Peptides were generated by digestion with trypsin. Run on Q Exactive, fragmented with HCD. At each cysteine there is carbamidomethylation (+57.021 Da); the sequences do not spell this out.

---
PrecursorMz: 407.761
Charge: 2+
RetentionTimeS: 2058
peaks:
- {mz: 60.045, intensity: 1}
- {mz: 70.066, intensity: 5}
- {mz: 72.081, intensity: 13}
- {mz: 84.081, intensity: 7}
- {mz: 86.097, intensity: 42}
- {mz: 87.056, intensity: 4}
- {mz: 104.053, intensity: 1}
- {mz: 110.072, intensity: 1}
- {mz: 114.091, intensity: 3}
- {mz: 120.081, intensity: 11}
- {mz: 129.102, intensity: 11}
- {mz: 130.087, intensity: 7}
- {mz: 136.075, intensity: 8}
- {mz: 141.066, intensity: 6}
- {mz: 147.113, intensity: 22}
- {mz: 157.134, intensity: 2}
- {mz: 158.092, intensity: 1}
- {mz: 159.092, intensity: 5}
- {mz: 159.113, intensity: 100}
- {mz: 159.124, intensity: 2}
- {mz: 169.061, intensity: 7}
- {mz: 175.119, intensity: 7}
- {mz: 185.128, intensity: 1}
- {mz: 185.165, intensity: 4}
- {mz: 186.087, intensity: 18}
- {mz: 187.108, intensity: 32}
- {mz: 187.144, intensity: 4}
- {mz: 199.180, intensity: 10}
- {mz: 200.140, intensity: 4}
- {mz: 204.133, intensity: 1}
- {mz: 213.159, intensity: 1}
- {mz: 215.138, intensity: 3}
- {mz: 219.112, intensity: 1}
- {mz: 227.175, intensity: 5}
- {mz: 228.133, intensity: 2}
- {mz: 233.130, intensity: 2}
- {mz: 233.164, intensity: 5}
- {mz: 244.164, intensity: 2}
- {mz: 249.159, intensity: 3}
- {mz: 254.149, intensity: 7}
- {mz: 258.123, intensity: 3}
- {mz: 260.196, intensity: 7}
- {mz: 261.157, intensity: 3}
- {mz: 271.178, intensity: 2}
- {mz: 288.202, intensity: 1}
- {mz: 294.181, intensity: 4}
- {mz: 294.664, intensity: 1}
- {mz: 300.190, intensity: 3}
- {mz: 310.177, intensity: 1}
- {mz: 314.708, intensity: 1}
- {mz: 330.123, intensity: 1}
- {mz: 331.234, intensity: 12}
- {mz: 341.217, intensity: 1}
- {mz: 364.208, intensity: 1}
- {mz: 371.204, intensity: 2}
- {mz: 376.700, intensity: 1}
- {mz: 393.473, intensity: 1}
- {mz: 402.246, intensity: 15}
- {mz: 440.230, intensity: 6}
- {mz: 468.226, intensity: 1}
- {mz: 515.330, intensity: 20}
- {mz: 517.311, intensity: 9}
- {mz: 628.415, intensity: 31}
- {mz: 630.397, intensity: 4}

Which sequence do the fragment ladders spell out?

With a charge of 2+, the precursor at m/z 407.761 amounts to 813.507 Da as a neutral molecule.

Starting from water plus a proton (19.018), the y series reads from the C-terminus:
y1 175.119: +156.101 = R
y2 288.202: +113.083 = L/I
y3 402.246: +114.044 = N
y4 515.330: +113.084 = L/I
y5 628.415: +113.085 = L/I
MH+ minus the last y ion: 186.10 = a mass that would fit S + V

b ions, from the N-terminus, starting at a proton (1.007):
b2 187.108: +186.101 = a mass that would fit S + V
b3 300.190: +113.082 = L/I

Combined: [gap 186.101]LLNLR. These steps give only the mass of each gap. Any L could be I.

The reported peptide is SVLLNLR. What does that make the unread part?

Gap 186.101 -> SV (186.100)
Whole peptide: calculated 813.507 Da, measured 813.507.

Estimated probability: 95%
Peak annotations: 175.12 = y1; 288.20 = y2; 402.25 = y3; 515.33 = y4; 628.42 = y5; 314.71 = y5^2; 187.11 = b2; 300.19 = b3; 158.09 = y1-17; 271.18 = y2-17; 60.05 = a1; 159.11 = a2; 185.17 = int VL-28; 199.18 = int LL-28; 200.14 = int LN-28; 213.16 = int VL; 227.18 = int LL; 228.13 = int LN; 341.22 = int LLN; 72.08 = imm V; 86.10 = imm L/I; 87.06 = imm N